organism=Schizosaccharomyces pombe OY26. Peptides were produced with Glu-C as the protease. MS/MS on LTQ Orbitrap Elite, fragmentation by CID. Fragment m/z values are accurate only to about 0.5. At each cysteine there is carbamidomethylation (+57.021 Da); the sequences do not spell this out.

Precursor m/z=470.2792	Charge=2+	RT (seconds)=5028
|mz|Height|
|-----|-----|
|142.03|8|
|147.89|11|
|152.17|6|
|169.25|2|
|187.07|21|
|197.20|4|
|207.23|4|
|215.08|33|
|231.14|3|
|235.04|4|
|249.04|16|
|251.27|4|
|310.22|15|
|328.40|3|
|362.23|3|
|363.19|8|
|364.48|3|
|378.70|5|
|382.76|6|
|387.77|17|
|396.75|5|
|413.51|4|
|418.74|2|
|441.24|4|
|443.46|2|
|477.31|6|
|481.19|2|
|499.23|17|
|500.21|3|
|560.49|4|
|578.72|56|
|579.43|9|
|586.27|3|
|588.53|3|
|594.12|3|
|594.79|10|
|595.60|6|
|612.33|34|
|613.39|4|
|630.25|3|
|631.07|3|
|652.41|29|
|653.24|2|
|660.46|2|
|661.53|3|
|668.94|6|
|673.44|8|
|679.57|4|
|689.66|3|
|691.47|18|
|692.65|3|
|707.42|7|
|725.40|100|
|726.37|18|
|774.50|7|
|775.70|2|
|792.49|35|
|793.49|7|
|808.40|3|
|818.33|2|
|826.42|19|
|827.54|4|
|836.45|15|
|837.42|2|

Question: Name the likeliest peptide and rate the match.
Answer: LTILHITE
Chance of being right: 0.99

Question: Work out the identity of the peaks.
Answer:
ion	m/z
y2+	249.04
y3+	362.23
y4+	499.23
y5+	612.33
y6+	725.40
y6++	363.19
y7+	826.42
b2+	215.08
b4+	441.24
b6+	691.47
b7+	792.49
y2-H2O+	231.14
y4-H2O+	481.19
y6-H2O+	707.42
y7-H2O+	808.40
b2-H2O+	197.20
b3-H2O+	310.22
b6-H2O+	673.44
b7-H2O+	774.50
a2+	187.07
y4+ isotope	500.21
y5+ isotope	613.39
b6+ isotope	692.65
y6+ isotope	726.37
b7+ isotope	793.49
y7+ isotope	827.54

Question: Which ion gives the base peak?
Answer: The peak at m/z 725.40 is assigned to y6+, which represents the last 6 residues (ILHITE), charge 1+.

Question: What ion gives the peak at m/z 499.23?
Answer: The peak at m/z 499.23 comes from y4+, that is, the last 4 residues (HITE), charge 1+.

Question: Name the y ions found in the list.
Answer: y2, y3, y4, y5, y6 and y7.

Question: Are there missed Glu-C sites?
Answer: Count: 0.